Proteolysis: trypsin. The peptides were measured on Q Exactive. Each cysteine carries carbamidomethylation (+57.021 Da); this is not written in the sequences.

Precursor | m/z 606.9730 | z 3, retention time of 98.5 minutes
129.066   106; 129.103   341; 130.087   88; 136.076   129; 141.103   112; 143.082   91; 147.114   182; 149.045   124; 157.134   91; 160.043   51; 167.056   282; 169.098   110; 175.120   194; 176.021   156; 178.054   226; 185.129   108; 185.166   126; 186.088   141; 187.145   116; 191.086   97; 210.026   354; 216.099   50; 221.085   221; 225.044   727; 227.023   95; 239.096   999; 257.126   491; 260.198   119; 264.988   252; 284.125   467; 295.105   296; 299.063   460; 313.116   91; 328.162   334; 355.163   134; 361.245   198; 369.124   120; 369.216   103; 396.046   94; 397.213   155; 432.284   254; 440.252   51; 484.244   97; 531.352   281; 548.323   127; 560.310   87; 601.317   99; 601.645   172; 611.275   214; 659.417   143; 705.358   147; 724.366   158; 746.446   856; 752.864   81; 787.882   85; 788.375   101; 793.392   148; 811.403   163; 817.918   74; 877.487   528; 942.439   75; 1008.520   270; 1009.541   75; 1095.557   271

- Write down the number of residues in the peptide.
  18 amino acid residues.

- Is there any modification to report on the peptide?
  Nope.

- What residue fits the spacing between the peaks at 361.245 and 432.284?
  The interval measures 71.039 and matches alanine (A), residue mass 71.037.

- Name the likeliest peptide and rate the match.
  #1 AGQAPADISMMSQVATLK, very strong, 99%

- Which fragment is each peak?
  147.114 y1
260.198 y2
361.245 y3
432.284 y4
531.352 y5
659.417 y6
746.446 y7
877.487 y8
1008.520 y9
1095.557 y10
129.066 b2
257.126 b3
328.162 b4
611.275 b7
724.366 b8
811.403 b9
942.439 b10
129.103 y1-H2O
130.087 y1-NH3
793.392 b9-H2O
284.125 PAD internal
355.163 APAD internal
397.213 PADI internal
484.244 PADIS internal

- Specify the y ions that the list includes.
  y1, y2, y3, y4, y5, y6, y7, y8, y9 and y10.

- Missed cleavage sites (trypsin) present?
  No missed sites.